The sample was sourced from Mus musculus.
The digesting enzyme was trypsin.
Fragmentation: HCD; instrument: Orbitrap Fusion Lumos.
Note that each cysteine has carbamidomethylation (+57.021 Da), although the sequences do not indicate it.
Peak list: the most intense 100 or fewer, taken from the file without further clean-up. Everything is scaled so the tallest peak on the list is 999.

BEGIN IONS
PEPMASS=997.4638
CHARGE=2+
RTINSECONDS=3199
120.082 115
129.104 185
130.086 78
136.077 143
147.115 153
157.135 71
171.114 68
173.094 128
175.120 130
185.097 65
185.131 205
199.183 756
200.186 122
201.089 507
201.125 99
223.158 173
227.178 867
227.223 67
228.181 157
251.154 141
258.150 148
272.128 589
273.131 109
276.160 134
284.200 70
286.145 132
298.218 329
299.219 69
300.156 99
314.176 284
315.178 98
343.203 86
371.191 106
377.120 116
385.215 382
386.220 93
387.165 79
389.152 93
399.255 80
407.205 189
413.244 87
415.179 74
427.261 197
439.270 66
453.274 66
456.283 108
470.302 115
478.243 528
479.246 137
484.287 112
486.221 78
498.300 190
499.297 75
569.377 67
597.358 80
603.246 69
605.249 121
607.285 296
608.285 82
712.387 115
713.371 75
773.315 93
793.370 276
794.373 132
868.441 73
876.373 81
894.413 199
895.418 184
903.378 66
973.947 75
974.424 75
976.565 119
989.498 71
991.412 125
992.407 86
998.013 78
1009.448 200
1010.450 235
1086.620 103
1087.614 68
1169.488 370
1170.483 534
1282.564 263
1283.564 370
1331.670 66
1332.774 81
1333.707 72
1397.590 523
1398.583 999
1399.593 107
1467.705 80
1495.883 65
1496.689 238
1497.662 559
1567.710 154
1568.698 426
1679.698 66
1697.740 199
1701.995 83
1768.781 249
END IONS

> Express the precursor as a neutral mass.
First m/z − 1.00728, then × 2: 1992.913 Da.

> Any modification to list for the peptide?
No, there is none to report.

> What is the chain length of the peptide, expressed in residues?
The peptide is 17 residues long.

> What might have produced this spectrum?
LLAEAVDLCDTWEAMEK
Probability correct: 99%

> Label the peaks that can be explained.
y1+ at 147.115, y2+ at 276.160, y3+ at 407.205, y4+ at 478.243, y5+ at 607.285, y6+ at 793.370, y7+ at 894.413, y8+ at 1009.448, y9+ at 1169.488, y10+ at 1282.564, y11+ at 1397.590, y13+ at 1567.710, b2+ at 227.178, b3+ at 298.218, b4+ at 427.261, b5+ at 498.300, y1-H2O+ at 129.104, y1-NH3+ at 130.086, y2-H2O+ at 258.150, a2+ at 199.183, a5+ at 470.302, int AEA at 272.128, int AVD at 286.145, int LAE at 314.176, int CDT at 377.120, int LAEA at 385.215, int DLC at 389.152, a2+ isotope at 200.186, b2+ isotope at 228.181, int AEA isotope at 273.131, b3+ isotope at 299.219, int LAE isotope at 315.178, int LAEA isotope at 386.220, y4+ isotope at 479.246, y5+ isotope at 608.285, y6+ isotope at 794.373, y7+ isotope at 895.418, y8+ isotope at 1010.450, y9+ isotope at 1170.483, y10+ isotope at 1283.564

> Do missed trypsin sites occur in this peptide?
No.